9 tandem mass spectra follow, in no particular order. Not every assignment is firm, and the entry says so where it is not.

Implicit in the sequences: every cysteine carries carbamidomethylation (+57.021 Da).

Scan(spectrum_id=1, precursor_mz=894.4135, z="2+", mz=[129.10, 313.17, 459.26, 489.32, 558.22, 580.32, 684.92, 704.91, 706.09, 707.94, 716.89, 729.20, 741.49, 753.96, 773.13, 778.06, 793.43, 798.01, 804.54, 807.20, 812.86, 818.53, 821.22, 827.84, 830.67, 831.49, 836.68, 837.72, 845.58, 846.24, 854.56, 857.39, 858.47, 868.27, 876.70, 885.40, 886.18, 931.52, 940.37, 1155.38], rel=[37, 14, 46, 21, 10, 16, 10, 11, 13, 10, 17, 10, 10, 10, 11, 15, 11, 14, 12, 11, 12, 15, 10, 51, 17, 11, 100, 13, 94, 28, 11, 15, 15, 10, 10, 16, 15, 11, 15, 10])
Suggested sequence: not identified

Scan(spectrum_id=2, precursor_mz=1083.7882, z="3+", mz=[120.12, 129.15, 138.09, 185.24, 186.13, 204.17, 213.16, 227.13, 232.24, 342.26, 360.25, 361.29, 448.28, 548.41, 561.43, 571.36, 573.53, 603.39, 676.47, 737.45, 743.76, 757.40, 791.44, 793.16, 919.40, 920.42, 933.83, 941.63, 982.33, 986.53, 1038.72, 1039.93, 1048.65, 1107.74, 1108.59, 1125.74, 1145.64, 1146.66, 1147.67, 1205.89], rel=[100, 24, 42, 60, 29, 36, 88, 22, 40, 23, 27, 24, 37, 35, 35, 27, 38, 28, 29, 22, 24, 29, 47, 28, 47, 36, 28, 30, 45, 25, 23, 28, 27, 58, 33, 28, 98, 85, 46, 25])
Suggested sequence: unknown

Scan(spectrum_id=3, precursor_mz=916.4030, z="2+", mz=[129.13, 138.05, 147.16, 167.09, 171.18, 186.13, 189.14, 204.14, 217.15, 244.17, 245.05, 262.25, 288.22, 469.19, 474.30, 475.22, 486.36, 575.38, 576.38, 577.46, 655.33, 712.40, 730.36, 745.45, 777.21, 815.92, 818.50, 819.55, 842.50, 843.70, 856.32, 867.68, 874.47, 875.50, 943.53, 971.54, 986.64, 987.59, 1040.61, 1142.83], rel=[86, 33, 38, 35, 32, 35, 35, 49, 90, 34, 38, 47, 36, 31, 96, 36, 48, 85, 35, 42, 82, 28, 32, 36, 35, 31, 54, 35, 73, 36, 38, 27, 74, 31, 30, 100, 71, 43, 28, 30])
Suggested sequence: unidentified

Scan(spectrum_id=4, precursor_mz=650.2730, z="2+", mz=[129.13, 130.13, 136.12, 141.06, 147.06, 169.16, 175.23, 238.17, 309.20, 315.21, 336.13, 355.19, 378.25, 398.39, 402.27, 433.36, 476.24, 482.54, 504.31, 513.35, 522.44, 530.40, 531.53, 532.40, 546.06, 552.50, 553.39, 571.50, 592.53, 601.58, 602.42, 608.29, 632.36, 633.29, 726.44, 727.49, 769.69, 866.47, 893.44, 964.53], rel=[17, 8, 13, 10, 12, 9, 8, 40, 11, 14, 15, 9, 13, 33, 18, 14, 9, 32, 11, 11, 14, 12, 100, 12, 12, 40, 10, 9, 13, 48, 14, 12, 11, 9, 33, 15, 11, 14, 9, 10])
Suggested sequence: S[+79.9663]APAS[+79.9663]PVQSPAK
Posterior probability: 99%
Formula: C49H84N14O23P2; Monoisotopic mass: 1298.5309 Da; Matched intensity: 67%; Bond coverage: 8 of 11
Ion assignments:
  147.06 y1
  315.21 y3
  402.27 y4
  530.40 y5
  726.44 y7
  893.44 y8
  964.53 y9
  531.53 y10++
  336.13 b3
  129.13 y1-H2O
  513.35 y5-NH3
  398.39 y8-H3PO4++
  866.47 y9-H3PO4
  522.44 y10-H2O++
  141.06 b2-H3PO4
  238.17 b3-H3PO4
  309.20 b4-H3PO4
  476.24 b5-H3PO4
  482.54 y10-H3PO4++ or y9++
  601.58 precursor-H3PO4++
  727.49 y7 13C

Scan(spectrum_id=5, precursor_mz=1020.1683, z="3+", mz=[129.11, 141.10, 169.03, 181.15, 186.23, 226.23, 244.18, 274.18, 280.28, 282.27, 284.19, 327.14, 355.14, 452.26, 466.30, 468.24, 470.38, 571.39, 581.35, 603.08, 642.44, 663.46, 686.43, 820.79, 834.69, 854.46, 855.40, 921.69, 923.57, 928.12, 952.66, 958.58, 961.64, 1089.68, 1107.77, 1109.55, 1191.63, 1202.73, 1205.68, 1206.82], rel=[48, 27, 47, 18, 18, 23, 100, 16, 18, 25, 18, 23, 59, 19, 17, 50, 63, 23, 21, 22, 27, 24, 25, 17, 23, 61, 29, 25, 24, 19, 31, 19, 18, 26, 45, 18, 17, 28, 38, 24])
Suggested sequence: unknown

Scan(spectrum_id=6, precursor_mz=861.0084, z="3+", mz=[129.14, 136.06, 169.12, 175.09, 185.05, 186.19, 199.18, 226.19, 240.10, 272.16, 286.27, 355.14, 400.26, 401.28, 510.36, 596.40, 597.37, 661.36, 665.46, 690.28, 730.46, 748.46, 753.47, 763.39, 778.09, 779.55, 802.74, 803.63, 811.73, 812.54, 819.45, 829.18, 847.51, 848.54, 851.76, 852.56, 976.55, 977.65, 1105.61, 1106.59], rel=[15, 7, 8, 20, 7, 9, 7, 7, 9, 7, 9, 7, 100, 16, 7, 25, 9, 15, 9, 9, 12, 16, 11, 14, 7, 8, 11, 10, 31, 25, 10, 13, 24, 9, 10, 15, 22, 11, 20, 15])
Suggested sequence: no confident match

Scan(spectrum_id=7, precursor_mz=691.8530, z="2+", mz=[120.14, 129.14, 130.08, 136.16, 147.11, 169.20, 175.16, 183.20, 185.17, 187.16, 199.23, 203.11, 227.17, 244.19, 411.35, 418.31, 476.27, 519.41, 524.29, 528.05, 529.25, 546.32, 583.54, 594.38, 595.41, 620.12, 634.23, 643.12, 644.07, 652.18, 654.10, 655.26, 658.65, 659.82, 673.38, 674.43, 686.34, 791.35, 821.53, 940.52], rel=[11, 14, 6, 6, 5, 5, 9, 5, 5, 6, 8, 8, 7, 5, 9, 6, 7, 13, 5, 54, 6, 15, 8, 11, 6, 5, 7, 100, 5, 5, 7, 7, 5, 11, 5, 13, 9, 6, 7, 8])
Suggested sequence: not identified

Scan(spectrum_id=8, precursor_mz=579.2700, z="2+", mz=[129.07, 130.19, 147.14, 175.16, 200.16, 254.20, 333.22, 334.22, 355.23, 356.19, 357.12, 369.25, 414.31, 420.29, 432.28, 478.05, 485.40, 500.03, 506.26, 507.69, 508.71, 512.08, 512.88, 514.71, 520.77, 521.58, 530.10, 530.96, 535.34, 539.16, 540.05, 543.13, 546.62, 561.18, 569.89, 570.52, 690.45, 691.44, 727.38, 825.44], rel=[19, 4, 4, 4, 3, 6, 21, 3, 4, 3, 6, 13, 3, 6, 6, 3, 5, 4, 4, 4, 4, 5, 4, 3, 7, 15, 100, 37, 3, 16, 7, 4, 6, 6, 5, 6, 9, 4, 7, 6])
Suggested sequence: unassigned

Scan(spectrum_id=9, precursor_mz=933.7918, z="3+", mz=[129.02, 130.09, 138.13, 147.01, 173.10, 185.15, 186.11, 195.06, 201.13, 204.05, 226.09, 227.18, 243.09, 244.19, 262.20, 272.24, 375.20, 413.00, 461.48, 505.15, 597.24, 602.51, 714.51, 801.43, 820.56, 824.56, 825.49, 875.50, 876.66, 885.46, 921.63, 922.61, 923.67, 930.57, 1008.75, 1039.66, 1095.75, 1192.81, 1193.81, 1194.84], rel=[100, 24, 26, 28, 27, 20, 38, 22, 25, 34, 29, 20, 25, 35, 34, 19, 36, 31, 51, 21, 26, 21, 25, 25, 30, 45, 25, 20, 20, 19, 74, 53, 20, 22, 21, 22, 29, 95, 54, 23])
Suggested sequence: unassigned

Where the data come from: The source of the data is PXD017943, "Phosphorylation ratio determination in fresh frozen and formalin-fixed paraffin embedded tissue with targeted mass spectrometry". Source organism: Homo sapiens. Mass spectrometer used: Orbitrap Fusion Lumos. Expect fragment mass errors of up to 0.5 m/z.